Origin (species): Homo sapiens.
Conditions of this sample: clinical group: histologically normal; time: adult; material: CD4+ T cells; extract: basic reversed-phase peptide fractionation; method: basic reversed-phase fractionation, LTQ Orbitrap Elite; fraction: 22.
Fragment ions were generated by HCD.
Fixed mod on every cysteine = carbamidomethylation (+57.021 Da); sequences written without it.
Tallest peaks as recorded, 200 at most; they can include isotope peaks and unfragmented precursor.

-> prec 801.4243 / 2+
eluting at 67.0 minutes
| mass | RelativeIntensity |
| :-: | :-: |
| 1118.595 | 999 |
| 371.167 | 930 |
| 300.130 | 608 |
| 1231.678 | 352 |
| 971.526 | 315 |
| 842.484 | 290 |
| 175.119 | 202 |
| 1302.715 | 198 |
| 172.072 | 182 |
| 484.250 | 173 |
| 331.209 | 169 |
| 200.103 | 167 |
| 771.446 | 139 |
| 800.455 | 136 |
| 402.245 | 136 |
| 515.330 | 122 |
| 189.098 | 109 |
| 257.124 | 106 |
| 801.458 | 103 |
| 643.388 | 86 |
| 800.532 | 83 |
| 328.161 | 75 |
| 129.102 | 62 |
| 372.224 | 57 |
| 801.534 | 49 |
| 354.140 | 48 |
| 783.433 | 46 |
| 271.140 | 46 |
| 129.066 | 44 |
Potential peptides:
1) (+43.01)-GAQAIFEAQQLAGVR, 99%
Formula: C69H112N22O22
Backbone bonds with an ion: 12 of 14
Protein match: Carabin (TBC1D10C, Q8IV04)
Location: 370-384
Residues whose order the peaks leave open: G1-A2, G13-V14
Peak labels: 175.12 -> y1, 331.21 -> y3, 402.25 -> y4, 515.33 -> y5, 643.39 -> y6, 771.45 -> y7, 842.48 -> y8, 971.53 -> y9, 1118.60 -> y10, 1231.68 -> y11, 1302.72 -> y12, 172.07 -> b2, 300.13 -> b3, 371.17 -> b4, 484.25 -> b5, 354.14 -> b4-NH3, 129.07 -> int. AG, 200.10 -> int. AQ, 257.12 -> int. QQ, 271.14 -> int. AQA, 328.16 -> int. AQQ